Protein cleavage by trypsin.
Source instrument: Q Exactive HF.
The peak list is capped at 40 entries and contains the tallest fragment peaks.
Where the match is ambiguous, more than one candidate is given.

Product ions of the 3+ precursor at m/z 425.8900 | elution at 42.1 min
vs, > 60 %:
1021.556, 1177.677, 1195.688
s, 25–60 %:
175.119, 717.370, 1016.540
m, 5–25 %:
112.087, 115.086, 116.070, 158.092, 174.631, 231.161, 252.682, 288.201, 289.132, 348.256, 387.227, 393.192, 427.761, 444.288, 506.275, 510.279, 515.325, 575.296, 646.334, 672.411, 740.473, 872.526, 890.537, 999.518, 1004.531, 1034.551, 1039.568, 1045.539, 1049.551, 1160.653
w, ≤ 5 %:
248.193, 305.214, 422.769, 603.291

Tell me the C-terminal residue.
It is arginine (R).

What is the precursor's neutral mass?
1274.648 Da, which is the difference m/z − 1.00728 multiplied by 3.

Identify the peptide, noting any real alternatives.
[TMTpro]-RAAS[Phospho]LSMR (99%)

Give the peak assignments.
112.09 [Imm-R-NH3] | 158.09 [y1-NH3] | 175.12 [y1] | 231.16 [b1++] | 289.13 [y2-NH3] | 305.21 [intact tag] | 393.19 [y3] | 506.28 [y4] | 515.33 [b2-NH3] | 575.30 [y5-H3PO4] | 646.33 [y6-H3PO4] | 672.41 [b4-H3PO4] | 717.37 [y7-H3PO4] | 872.53 [b6-H3PO4]

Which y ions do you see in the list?
y1, y3 and y4.

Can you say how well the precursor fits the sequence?
The calculated m/z is 425.8903, so the error is -0.7 ppm.